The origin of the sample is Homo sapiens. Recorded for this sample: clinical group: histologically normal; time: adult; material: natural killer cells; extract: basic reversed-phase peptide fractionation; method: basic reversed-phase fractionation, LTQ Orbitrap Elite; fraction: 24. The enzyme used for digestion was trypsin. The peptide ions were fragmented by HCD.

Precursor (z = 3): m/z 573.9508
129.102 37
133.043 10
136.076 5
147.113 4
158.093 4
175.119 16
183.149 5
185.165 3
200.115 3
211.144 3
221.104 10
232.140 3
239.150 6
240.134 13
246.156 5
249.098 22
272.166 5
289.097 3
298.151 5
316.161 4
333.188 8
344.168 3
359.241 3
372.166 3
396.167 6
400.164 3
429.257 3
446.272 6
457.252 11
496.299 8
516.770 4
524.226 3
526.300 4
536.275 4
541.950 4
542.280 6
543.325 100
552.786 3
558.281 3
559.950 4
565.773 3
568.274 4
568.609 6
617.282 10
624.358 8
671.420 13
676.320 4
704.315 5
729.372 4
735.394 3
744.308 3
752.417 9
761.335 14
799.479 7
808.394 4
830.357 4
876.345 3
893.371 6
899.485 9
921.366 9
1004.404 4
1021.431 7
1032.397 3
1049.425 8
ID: [+43.0058]-RGSLC[+57.0215]SGC[+57.0215]QKPITGR, confident, 99%
Molecular formula: C67H118N26O23S2; Calculated mass: 1718.8305 Da; Matched intensity: 58%; Backbone bonds with an ion: 13 of 14; Measured neutral mass: 1718.831 Da; Stretches of unproven order: G2-S3
Explained peaks: 133.043 immonium C(cam), 158.093 y1-NH3, 175.119 y1, 183.149 int. PI-CO, 200.115 b1, 211.144 int. PI, 232.140 y2, 272.166 y5^2, 289.097 int. C[+57.0215]Q, 316.161 y3-NH3, 333.188 y3, 344.168 b3, 372.166 b7-H2O^2, 429.257 a4, 446.272 y4, 457.252 b4, 526.300 y5-NH3, 543.325 y5, 568.274 precursor-NH3^3, 568.609 precursor-NH3^3 13C, 617.282 b5, 671.420 y6, 676.320 a6, 704.315 b6, 744.308 b7-NH3, 761.335 b7, 799.479 y7, 893.371 a8, 921.366 b8, 1021.431 a9, 1032.397 b9-NH3, 1049.425 b9